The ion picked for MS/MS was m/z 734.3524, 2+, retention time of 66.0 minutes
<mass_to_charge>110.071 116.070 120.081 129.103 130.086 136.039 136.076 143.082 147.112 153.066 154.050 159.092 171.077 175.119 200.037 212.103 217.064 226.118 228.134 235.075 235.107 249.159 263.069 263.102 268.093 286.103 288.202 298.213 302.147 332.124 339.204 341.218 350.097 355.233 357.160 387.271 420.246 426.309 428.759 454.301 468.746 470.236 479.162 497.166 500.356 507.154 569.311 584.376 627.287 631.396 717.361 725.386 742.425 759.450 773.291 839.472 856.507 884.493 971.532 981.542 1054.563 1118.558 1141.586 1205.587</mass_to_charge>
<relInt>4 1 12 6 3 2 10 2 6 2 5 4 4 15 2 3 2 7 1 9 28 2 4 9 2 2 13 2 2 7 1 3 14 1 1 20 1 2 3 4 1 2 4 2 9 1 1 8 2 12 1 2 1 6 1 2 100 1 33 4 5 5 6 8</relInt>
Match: DFSM[+15.9949]DPQMIVIR
Chance of being right: 0.99
Mods: oxidation on M4; Molecular formula: C63H102N16O20S2; Mass error: +0.3 ppm; Intensity explained: 72%; Cleavages seen: 10 of 11; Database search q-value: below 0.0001; Protein match: Eukaryotic translation initiation factor 2 subunit gamma (SMACR_00630, A0A8S8ZV65); Organism: Sordaria macrospora; Precursor neutral mass: 1466.690 Da; Order not shown by the fragments: D1-F2
Fragment assignments: [(856.507, "y(7)"), (971.532, "y(8)"), (235.107, "a(2)"), (387.271, "y(3)"), (175.119, "y(1)"), (288.202, "y(2)"), (120.081, "F immonium"), (631.396, "y(5)"), (500.356, "y(4)"), (263.102, "b(2)"), (235.075, "int SM[+15.9949]"), (1205.587, "y(10)"), (332.124, "b(3)-H2O"), (226.118, "int PQ"), (759.450, "y(6)"), (1118.558, "y(9)"), (1054.563, "y(9)-CH4SO"), (479.162, "b(4)-H2O"), (263.069, "int M[+15.9949]D"), (428.759, "y(7)²⁺"), (217.064, "int SM[+15.9949]-H2O"), (497.166, "b(4)"), (839.472, "y(7)-NH3"), (357.160, "int PQM"), (569.311, "int PQMIV"), (420.246, "y(7)-NH3²⁺"), (742.425, "y(6)-NH3")]

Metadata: The sample was obtained from Sordaria macrospora. Proteolytic enzyme: trypsin.